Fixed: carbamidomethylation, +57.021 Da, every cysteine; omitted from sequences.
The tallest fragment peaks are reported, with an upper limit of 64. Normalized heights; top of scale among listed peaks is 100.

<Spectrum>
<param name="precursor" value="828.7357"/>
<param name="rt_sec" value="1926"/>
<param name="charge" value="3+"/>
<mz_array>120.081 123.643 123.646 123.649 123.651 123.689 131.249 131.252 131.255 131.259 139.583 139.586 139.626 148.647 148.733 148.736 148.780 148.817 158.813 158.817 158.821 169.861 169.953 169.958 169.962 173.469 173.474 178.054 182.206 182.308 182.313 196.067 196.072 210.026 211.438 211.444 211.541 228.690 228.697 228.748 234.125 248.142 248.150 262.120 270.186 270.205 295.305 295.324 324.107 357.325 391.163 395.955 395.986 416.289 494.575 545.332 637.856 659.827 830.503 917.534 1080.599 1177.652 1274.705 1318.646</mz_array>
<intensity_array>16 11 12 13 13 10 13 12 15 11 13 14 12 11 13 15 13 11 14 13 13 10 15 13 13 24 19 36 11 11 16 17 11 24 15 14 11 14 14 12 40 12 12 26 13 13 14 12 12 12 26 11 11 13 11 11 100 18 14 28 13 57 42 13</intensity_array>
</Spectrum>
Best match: NFEFDGITGDNPPYSTAIELGVK
Certainty: probable
Other candidates: none in contention
PTMs: none | Calculated mass: 2483.1856 Da | Intensity explained: 35% | Cleavages seen: 9 of 22 | Neutral mass: 2483.185 Da | Residues whose order the peaks leave open: N1-F2, F4-N11, T16-I18, L20-K23
Peak identities:
- 120.081: immonium F
- 234.125: a2
- 262.120: b2
- 391.163: b3
- 416.289: y4
- 545.332: y5
- 637.856: y12 2+
- 830.503: y8
- 917.534: y9
- 1080.599: y10
- 1177.652: y11
- 1274.705: y12

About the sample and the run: This one is from Candidatus Kuenenia stuttgartensis. Sample details: run type: fraction series; strain: CSTR1; material: cell extract; extract: size exclusion fraction F18 (0.5 mL); fraction: F18. Proteins were subjected to digestion with trypsin. The spectra come from Orbitrap Fusion, and fragmentation was by HCD.